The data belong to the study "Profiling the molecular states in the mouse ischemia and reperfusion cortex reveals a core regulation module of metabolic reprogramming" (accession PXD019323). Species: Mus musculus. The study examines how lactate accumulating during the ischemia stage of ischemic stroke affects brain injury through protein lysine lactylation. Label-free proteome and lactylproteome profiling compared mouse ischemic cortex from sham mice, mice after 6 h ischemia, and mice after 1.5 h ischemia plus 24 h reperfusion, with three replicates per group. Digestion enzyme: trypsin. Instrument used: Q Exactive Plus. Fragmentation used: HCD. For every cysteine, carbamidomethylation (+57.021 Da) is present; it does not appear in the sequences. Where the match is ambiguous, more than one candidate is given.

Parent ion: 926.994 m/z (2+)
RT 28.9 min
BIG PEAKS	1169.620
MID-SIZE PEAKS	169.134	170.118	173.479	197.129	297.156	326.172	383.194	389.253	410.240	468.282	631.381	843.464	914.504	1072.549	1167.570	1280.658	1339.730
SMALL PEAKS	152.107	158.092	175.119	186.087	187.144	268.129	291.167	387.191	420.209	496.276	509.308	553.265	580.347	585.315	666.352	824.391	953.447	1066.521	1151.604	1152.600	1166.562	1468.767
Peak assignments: 175.119 (y1); 389.253 (y2); 631.381 (y4); 843.464 (y6); 914.504 (y7); 1169.620 (y10); 585.315 (y10 2+); 1339.730 (y12); 1468.767 (y13); 158.092 (y1-NH3); 1151.604 (y10-H2O); 1152.600 (y10-NH3); 268.129 (b3-H2O); 553.265 (b6-H2O); 666.352 (b7-H2O); 169.134 (internal PV-CO); 197.129 (internal PV); 326.172 (internal PVE); 383.194 (internal PVEG); 496.276 (internal PVEGL)
Possible identities:
* TSPVEGLPGTAPDLEK(hib)R, high, 90%
Share of listed intensity explained: 70%
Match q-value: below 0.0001
From protein: Plasma membrane calcium-transporting ATPase 2 (Atp2b2, Q9R0K7)
Location: 62-78
Taxon: Mus musculus
Observed mass: 1851.973 Da
Order not shown by the fragments: T1-V4, G6-L7, P8-T10, P12-D13, L14-E15